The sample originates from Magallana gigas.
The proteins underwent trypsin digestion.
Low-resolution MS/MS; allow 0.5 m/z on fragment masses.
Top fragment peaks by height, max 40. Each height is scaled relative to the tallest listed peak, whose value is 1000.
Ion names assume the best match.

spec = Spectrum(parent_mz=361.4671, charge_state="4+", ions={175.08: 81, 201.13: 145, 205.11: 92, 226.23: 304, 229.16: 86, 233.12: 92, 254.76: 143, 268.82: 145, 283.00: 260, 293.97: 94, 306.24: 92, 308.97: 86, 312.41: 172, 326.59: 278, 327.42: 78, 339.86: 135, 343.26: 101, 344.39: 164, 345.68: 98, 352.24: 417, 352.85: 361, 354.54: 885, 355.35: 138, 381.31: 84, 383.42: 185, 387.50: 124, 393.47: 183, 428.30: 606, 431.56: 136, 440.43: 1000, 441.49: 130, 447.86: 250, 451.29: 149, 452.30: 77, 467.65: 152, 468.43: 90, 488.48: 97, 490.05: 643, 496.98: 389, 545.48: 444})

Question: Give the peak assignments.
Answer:
440.43,y8^2+
545.48,y10^2+
496.98,y9^2+
226.23,b5^2+
283.00,b3 or b6^2+
383.42,y7^2+
451.29,b5
339.86,b7^2+
381.31,y3

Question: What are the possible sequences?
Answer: KGPAPLNLTVAPHK
Estimated confidence: confident, 99%

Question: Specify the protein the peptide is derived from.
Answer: Cytochrome b-c1 complex subunit Rieske, mitochondrial (C9WSW8), residues 240 to 253; it is shared, with other genes numbering 3.

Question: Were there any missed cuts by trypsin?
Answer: After K1; 1 in total.

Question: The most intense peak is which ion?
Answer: The m/z 440.43 peak is y8^2+, meaning the last 8 residues (NLTVAPHK), charge 2+.

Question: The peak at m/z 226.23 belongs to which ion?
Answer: At m/z 226.23 the ion is b5^2+, which denotes the first 5 residues (KGPAP), charge 2+.